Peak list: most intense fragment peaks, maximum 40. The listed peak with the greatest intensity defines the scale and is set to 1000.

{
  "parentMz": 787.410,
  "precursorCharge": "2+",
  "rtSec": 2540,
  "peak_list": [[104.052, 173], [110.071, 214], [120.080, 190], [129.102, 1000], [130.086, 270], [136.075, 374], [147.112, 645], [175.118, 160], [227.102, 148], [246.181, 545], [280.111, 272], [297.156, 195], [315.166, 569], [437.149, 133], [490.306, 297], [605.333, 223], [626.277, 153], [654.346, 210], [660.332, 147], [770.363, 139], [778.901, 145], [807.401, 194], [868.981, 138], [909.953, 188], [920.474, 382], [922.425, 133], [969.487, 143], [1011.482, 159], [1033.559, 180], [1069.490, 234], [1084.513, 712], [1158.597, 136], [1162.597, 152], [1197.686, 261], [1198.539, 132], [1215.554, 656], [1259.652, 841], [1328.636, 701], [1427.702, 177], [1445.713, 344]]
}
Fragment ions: y1 +K at 147.112 | y2 +V at 246.181 | y4 +ML at 490.306 | y5 +D at 605.333 | y8 +SLD at 920.474 | y9 +L at 1033.559 | y10 +E at 1162.597 | y11 +P at 1259.652 | y13 +GE at 1445.713 | b3 +KGE at 315.166 | b6 +PEL at 654.346 | b9 +SLD at 969.487 | b10 +D at 1084.513 | b11 +M at 1215.554 | b12 +L at 1328.636 | b13 +V at 1427.702 | y1-H2O at 129.102 | y1-NH3 at 130.086 | b3-H2O at 297.156 | p-NH3^2 at 778.901 | int(EP) at 227.102 | imm(M) at 104.052
First choice: KGEPELSLDDMLVK 99%
Mods: none; Molecular formula: C68H116N16O24S; Share of listed intensity explained: 72%; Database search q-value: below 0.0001
Looks chimeric with: MSTGEFDFGAEVER [z=2] - y1 at 175.118 | y6 at 660.332 | y7 at 807.401 | y8 at 922.425 | y9 at 1069.490 | y10 at 1198.539

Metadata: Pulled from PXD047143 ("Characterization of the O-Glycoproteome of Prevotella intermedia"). Species sampled: Prevotella intermedia ATCC 25611 = DSM 20706. Sample conditions: strain: ATCC 25611. Proteolytic enzyme: trypsin. Measured on Orbitrap Fusion Lumos.